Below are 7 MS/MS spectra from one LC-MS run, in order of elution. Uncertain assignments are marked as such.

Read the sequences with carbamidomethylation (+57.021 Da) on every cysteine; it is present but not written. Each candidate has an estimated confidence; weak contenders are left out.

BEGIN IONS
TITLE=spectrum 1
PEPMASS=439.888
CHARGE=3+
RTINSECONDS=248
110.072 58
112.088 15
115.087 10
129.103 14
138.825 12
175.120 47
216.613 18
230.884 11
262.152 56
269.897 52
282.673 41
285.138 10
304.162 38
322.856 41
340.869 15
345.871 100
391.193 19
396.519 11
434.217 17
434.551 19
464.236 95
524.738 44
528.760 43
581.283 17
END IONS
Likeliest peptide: LREAGREDESR
P(correct): 80%
Fragment assignments: y1 = 175.12 | y2 = 262.15 | y3 = 391.19 | y9 2+ = 524.74 | b8 2+ = 464.24 | b9 2+ = 528.76 | prec-NH3 3+ = 434.22 | imm R-NH3 = 112.09 | prec-NH3 3+ 13C = 434.55

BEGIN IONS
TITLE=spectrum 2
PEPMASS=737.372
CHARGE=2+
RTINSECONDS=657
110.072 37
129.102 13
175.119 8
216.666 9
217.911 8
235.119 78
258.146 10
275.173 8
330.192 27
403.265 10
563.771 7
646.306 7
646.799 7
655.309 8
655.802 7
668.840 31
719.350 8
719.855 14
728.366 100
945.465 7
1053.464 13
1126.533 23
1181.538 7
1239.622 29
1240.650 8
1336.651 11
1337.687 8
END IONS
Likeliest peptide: HPLTGEAYSDKQK
P(correct): 90%
Intensity explained: 80%
Bonds covered: 5 of 12
Fragment assignments: y2 = 275.17 | y3 = 403.27 | y10 = 1126.53 | y10 2+ = 563.77 | y11 = 1239.62 | y12 2+ = 668.84 | b2 = 235.12 | y1-H2O = 129.10 | y2-NH3 = 258.15 | b3-H2O = 330.19 | b10-H2O = 1053.46 | b12-H2O 2+ = 655.31 | b12-NH3 2+ = 655.80 | prec-H2O 2+ = 728.37 | imm H = 110.07

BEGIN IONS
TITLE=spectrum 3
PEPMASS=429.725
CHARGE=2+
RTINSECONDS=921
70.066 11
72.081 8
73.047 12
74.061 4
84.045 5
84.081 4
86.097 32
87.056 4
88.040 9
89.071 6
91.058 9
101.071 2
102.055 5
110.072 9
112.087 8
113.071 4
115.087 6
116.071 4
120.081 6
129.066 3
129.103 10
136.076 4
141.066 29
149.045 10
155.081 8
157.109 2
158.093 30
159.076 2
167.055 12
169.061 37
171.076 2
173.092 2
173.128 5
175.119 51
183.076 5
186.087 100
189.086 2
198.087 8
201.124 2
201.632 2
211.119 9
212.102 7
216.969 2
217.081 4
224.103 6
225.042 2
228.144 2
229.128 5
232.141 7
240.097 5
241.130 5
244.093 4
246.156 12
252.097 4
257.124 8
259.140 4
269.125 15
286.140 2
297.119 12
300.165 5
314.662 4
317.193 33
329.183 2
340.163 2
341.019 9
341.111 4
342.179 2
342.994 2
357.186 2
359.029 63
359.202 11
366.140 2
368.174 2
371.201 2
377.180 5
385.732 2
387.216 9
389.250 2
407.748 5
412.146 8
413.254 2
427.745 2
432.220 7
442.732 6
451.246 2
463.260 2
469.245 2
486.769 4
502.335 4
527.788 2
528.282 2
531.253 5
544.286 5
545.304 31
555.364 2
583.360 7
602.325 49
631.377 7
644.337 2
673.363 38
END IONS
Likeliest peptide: ANAGDLAAR
P(correct): 90%
Intensity explained: 53%
Bonds covered: 6 of 8
Fragment assignments: y1 = 175.12 | y2 = 246.16 | y3 = 317.19 | y5 = 545.30 | y6 = 602.33 | y7 = 673.36 | b2 = 186.09 | b3 = 257.12 | y1-H2O = 157.11 | y2-H2O = 228.14 | y3-NH3 = 300.17 | y4-NH3 = 413.25 | y5-NH3 = 528.28 | b2-NH3 = 169.06 | b3-NH3 = 240.10 | b4-NH3 = 297.12 | b5-NH3 = 412.15 | a2 = 158.09 | a3 = 229.13 | int. AG-CO = 101.07 | int. AG = 129.07 | int. AGD = 244.09 | int. GDL = 286.14 | imm L/I = 86.10 | imm N = 87.06 | imm D = 88.04 | imm R-NH3 = 112.09

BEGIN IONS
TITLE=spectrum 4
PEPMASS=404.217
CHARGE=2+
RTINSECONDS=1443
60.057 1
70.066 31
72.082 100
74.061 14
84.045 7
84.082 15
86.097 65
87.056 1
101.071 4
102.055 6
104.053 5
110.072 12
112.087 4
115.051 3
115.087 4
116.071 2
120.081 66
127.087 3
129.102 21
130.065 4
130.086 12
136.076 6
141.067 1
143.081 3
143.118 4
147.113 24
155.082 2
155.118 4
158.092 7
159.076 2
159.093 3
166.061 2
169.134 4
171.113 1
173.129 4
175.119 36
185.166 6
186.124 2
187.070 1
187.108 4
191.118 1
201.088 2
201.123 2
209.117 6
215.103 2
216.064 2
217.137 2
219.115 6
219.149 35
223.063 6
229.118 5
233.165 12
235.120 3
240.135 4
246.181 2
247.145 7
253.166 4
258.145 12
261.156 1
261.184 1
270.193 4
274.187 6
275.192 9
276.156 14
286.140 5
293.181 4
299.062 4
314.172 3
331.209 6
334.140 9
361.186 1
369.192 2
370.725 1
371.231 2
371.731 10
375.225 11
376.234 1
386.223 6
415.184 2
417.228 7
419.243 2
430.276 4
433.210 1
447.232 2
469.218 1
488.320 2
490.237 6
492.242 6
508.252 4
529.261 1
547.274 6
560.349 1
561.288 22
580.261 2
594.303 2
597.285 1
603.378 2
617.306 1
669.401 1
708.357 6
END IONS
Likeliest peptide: VFADVEK
P(correct): 75%
Fragment assignments: y1 = 147.11 | y2 = 276.16 | y3 = 375.23 | y5 = 561.29 | y6 = 708.36 | b2 = 247.15 | b4 = 433.21 | y1-H2O = 129.10 | y1-NH3 = 130.09 | y2-H2O = 258.15 | a2 = 219.15 | int. ADV = 286.14 | int. FAD = 334.14 | int. ADVE = 415.18 | imm V = 72.08 | imm E-H2O = 84.05 | imm K-NH3 = 84.08 | imm E = 102.06 | imm F = 120.08

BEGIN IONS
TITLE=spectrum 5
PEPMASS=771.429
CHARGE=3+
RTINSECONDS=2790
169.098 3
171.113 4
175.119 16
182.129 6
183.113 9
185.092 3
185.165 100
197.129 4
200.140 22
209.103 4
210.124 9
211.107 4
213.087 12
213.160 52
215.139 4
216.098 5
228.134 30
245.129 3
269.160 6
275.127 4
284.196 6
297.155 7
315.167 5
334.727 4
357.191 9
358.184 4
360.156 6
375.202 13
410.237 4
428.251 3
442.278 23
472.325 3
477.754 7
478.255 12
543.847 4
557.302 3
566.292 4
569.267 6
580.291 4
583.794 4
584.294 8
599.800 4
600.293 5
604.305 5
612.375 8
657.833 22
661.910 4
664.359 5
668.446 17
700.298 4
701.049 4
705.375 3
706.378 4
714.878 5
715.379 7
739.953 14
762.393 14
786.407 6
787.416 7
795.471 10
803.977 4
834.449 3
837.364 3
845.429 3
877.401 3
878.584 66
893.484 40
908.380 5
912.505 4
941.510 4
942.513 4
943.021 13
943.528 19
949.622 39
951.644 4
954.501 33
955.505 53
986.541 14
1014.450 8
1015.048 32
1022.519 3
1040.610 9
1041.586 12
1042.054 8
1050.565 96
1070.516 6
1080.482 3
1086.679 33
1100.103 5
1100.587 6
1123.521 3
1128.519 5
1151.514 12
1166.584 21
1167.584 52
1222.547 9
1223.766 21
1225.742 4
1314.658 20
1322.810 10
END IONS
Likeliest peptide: no reliable match
Part of the spectrum fits: QVFPDPAASADGPLR/2 at m/z 770.89, with y1 = 175.12 | b2 = 228.13 | b3 = 375.20 | y4 = 442.28 | y5 = 557.30 | y8 = 786.41 | y10 = 954.50 | y12 = 1166.58

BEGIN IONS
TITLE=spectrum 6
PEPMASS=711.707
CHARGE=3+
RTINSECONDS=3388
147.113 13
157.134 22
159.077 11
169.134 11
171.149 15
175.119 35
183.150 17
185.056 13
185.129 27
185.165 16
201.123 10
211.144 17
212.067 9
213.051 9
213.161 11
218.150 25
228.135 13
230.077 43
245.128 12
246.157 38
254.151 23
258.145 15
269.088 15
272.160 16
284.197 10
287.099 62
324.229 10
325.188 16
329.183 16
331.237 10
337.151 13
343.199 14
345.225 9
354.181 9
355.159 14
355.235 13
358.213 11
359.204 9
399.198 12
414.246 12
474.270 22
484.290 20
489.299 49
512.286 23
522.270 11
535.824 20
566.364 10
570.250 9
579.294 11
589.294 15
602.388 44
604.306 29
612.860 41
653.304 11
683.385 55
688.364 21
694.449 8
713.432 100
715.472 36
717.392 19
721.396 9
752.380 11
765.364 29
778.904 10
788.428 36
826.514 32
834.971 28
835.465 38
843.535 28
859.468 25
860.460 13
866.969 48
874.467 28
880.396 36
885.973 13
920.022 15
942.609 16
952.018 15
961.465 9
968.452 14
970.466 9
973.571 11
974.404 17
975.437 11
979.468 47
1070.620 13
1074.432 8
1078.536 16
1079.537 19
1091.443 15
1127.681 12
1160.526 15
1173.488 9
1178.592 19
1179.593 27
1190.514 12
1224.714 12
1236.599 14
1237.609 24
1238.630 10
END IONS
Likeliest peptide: not identified

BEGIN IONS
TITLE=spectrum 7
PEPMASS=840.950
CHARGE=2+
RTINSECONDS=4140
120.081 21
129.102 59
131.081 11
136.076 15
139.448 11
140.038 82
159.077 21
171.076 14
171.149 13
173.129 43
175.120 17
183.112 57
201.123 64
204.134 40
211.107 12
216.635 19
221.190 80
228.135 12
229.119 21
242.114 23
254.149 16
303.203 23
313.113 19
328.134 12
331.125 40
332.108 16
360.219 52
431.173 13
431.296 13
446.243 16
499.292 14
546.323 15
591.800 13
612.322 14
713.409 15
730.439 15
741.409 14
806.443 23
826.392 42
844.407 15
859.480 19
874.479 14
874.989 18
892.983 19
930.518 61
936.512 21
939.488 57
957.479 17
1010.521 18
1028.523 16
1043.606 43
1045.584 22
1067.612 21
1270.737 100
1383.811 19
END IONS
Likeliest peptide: no confident match

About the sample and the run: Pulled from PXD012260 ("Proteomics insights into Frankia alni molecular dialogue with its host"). Source organism: Frankia alni ACN14a. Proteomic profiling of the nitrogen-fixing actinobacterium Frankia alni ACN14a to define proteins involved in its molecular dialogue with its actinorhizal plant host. Sample conditions: strain: ACN14a. Digestion protease: trypsin. Instrument for these spectra: Q Exactive.